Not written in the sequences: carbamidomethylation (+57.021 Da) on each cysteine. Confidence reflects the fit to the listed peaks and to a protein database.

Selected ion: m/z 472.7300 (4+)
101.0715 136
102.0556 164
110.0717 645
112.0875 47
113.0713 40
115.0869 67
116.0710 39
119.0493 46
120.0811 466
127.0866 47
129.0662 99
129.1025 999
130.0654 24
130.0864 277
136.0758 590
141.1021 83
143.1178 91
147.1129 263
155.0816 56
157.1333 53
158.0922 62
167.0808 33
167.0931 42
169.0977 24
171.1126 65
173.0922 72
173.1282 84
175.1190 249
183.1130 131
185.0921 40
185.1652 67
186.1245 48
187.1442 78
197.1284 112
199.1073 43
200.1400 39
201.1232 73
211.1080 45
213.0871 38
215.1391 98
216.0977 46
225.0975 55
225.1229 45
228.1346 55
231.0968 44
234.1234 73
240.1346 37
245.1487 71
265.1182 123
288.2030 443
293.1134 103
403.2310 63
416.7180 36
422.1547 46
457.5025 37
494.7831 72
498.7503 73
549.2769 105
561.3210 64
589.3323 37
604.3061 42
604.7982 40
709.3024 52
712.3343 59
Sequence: YEELQQTAGRHGDDLR
P(correct): 99%
Molecular formula: C78H122N26O29
Monoisotopic mass: 1886.8871 Da
Precursor mass error: +2.0 ppm
Explained intensity: 40%
Backbone bonds with an ion: 8 of 15
Protein: Keratin, type II cytoskeletal 5 (KRT5, P13647)
Observed mass: 1886.891 Da
Stretches of unproven order: Y1-E2, L4-Q6, A8-R10, H11-D13
Matched peaks:
Imm-Q 101.0715
Imm-E 102.0556
Imm-H 110.0717
Imm-R-NH3 112.0875
Imm-Y 136.0758
y1-NH3 158.0922
y1 175.1190
a2 265.1182
y2 288.2030
b2 293.1134
y3 403.2310
b3 422.1547
y9++ 498.7503
y10++ 549.2769
y11-H2O++ 604.3061
y11-NH3++ 604.7982
y6 712.3343

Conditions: The specimen is from Homo sapiens. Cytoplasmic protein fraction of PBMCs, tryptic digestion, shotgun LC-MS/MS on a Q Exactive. Conditions of this sample: material: peripheral blood mononuclear cells; treatment: inflammatory stimulation; extract: cytoplasmic protein fraction; method: Q Exactive, shotgun LC-MS/MS. enzyme=trypsin. Acquired with HCD fragmentation.